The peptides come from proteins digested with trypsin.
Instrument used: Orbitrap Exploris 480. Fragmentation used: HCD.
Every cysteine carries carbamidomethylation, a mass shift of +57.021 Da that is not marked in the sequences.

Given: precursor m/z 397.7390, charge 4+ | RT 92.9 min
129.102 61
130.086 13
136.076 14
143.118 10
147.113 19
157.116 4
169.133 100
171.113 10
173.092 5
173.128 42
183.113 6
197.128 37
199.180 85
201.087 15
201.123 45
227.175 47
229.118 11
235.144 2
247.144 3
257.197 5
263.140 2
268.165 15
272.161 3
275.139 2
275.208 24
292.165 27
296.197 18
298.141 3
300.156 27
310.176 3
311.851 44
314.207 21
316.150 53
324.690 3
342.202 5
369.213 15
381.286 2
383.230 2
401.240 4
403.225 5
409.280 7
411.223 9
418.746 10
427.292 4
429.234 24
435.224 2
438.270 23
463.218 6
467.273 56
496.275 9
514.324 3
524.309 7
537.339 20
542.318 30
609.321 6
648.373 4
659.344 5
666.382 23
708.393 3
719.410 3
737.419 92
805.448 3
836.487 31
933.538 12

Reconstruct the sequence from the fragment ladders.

At charge 4+, a precursor m/z of 397.7390 gives a neutral mass of 1586.927 Da.

Series: y; read from: C-terminus; start: water plus a proton (19.018):
y1 147.113: +128.095 = K
y2 275.208: +128.095 = K
y3 438.270: +163.062 = Y
y4 537.339: +99.069 = V
y5 666.382: +129.043 = E
y6 737.419: +71.037 = A
y7 836.487: +99.068 = V
y8 933.538: +97.051 = P
What remains between the final y ion and the whole peptide (MH+)? 654.40 = an unassigned stretch

Here is the b series, read from the N-terminus and starting from a proton (1.007):
b2 227.175: +226.168 = a mass that would fit L/I + L/I
b3 314.207: +87.032 = S
b4 427.292: +113.085 = L/I
b5 542.318: +115.026 = D

From b 542.318, y 933.538 and the neutral mass: 113.09 = L/I

Putting the steps together: (226.168 Da)SLDLPVAEVYKK. This is not a full sequence. L = Leu or Ile.

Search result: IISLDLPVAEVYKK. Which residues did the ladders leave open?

Gap 226.168 -> II (226.168)
The peptide's calculated mass is 1586.928 Da.

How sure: confident
Peak assignments:
129.102: y(1)-H2O+
130.086: y(1)-NH3+
136.076: imm. Y
143.118: internal VA-CO
147.113: y(1)+
169.133: internal PV-CO
171.113: internal VA
173.092: internal AE-CO
173.128: internal IS-CO
183.113: internal IS-H2O
197.128: internal PV
199.180: a(2)+
201.087: internal AE
201.123: internal IS
227.175: b(2)+
229.118: internal LD
235.144: internal VY-CO
257.197: y(2)-H2O+
263.140: internal VY
268.165: internal PVA
275.208: y(2)+
292.165: internal YK
296.197: b(3)-H2O+
298.141: internal SLD-H2O
300.156: internal VAE
311.851: y(8)+++
314.207: b(3)+
316.150: internal SLD
324.690: y(5)-H2O++
342.202: internal LDL
369.213: y(6)++
409.280: b(4)-H2O+
418.746: y(7)++
427.292: b(4)+
429.234: internal ISLD
438.270: y(3)+
463.218: internal AEVY
467.273: y(8)++
496.275: internal PVAEV
514.324: a(5)+
524.309: b(5)-H2O+
537.339: y(4)+
542.318: b(5)+
648.373: y(5)-H2O+
659.344: internal PVAEVY
666.382: y(5)+
719.410: y(6)-H2O+
737.419: y(6)+
836.487: y(7)+
933.538: y(8)+